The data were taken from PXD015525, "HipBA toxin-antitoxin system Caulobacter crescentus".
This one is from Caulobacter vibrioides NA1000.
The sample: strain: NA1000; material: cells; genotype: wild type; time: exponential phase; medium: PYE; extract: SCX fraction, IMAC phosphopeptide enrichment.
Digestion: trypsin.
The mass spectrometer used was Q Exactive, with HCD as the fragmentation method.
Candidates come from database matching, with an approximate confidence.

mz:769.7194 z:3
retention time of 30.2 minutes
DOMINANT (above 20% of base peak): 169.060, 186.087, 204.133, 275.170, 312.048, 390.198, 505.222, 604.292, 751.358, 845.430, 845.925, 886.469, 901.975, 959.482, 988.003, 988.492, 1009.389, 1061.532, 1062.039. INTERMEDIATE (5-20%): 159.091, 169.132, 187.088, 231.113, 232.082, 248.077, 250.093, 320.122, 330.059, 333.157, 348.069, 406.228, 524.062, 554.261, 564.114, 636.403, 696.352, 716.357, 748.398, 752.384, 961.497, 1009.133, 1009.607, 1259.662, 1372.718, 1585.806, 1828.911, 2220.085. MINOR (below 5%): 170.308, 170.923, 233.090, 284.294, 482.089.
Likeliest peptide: GQFGDIWLRDTGPIFVDDAGK (confidence 99%)
Mods: none
Theoretical neutral mass: 2306.1331 Da
Bonds covered: 11 of 20
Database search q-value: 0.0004
Protein's organism: Caulobacter vibrioides
Precursor neutral mass: 2306.136 Da
Order taken from the database: G1-Q2, G4-I6, L8-G12, P13-I14, G20-K21
Fragment annotation: y2 204.133; y3 275.170; y4 390.198; y5 505.222; y6 604.292; y7 751.358; y9 961.497; y14(2+) 752.384; y15(2+) 845.430; y18(2+) 988.003; y19(2+) 1061.532; b2 186.087; b3 333.157; b17(2+) 959.482; y4-NH3(2+) 187.088; b2-NH3 169.060; internal-FGD 320.122; Imm-W 159.091; y15(2+) 13C 845.925; y19(2+) 13C 1062.039